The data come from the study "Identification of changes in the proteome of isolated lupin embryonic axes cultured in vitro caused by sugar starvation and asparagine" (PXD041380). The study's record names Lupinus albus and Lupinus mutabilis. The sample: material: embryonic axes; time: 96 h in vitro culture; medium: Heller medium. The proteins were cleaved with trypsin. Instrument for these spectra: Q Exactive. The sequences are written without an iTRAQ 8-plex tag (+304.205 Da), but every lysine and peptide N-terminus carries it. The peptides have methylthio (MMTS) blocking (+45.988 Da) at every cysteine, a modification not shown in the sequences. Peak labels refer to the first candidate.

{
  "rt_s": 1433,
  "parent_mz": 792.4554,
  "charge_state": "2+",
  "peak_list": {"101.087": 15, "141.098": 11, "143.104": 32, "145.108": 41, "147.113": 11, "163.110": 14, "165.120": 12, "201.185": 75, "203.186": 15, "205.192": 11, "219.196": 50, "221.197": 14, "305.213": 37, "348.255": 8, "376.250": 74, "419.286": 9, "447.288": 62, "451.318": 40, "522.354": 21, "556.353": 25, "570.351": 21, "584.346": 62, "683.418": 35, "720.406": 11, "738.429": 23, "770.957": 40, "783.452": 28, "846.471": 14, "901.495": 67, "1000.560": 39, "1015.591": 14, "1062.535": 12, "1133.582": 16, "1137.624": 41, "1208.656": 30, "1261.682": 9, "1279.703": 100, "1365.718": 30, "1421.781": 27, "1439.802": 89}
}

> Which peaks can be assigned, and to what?
y1 +K (451.32), y2 +A (522.35), y4 +SE (738.43), y5 +Y (901.50), y6 +V (1000.56), y7 +H (1137.62), y8 +A (1208.66), b1 +A (376.25), b2 +A (447.29), b3 +H (584.35), b4 +V (683.42), b5 +Y (846.47), b8 +SEA (1133.58), a1 (348.26), a2 (419.29), a3 (556.35), parent-H2O^2 (783.45), cleaved tag (305.21)

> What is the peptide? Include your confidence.
AAHVYSEAK
Est. probability: 0.99
Also possible: none in contention

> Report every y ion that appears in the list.
y1, y2, y4, y5, y6, y7 and y8.

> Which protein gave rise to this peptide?
Putative galactokinase, UDP-glucose 4-epimerase (Lalb_Chr12g0200801, A0A6A4PMN1, Lupinus albus), residues 366 to 374; it is shared, with other genes numbering 1.

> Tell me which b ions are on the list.
b1, b2, b3, b4, b5 and b8.

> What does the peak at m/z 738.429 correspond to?
Identity of m/z 738.429: y4 - the last 4 residues (SEAK), charge 1+.